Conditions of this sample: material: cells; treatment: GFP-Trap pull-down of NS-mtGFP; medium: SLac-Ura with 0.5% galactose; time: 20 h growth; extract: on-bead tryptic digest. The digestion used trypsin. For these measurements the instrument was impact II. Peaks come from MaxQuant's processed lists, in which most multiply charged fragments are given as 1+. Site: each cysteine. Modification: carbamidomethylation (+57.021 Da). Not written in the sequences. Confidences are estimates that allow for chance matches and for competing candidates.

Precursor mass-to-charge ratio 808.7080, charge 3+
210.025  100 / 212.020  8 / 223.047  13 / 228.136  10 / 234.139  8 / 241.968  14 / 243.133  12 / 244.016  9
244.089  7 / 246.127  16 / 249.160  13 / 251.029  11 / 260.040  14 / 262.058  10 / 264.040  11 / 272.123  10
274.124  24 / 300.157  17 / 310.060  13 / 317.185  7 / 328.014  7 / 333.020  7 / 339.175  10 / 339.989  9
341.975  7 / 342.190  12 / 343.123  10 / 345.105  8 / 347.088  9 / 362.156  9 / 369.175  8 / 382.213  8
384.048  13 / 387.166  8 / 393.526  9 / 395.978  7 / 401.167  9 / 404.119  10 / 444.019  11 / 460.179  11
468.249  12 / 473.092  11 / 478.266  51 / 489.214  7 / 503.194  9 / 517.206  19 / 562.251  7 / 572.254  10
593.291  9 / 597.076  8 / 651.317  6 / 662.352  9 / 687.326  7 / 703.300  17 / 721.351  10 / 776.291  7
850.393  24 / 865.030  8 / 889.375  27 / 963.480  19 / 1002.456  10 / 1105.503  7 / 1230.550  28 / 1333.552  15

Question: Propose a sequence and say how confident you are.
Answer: ICDQVSDAILDACLEQDPFSK - high, 99%

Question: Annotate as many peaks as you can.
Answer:
mz,ion
246.127,a2
274.124,b2
300.157,int(DAI)
478.266,y4
489.214,a4
503.194,int(CDQV)
517.206,b4
562.251,y9++
593.291,y5
703.300,b6
721.351,y6
850.393,y7
889.375,b8
963.480,y8
1002.456,b9
1105.503,y9-H2O
1230.550,b11

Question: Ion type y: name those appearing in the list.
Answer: y4, y5, y6, y7, y8 and y9.

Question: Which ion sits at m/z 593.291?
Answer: m/z 593.291 = y5; the last 5 residues (DPFSK), charge 1+.

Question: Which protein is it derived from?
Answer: S-adenosylmethionine synthase 2 (SAM2, P19358), residues 22 to 42.